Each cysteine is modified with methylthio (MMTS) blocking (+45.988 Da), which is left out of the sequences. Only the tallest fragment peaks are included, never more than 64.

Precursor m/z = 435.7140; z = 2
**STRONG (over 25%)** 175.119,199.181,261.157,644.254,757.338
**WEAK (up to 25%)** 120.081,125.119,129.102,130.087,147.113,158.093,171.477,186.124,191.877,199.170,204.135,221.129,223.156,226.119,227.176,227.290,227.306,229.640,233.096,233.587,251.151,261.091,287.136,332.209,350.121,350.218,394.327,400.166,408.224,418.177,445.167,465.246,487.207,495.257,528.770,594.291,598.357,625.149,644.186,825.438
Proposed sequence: ILCSFGGK
Probability correct: 99%
Molecular formula: C38H63N9O10S2; Precursor error: -0.6 ppm; Explained intensity: 57%; Backbone bonds with an ion: 7 of 7; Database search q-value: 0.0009
Peak assignments:
644.254,y6
199.181,a2
757.338,y7
261.157,y3
495.257,y5
120.081,immonium F
408.224,y4
227.176,b2
204.135,y2
147.113,y1
129.102,y1-18
130.087,y1-17
186.124,y2-18
350.121,LCS internal

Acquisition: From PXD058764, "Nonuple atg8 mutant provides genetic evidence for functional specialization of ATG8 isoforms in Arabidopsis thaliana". The biological source of the sample is Arabidopsis thaliana. Experimental condition: strain: Col-0; material: seedlings, 7-day-old; extract: streptavidin pull-down of biotinylated proteins, on-bead trypsin digest. The proteins were cleaved with trypsin. Acquisition details: instrument Orbitrap Exploris 480, fragmentation HCD.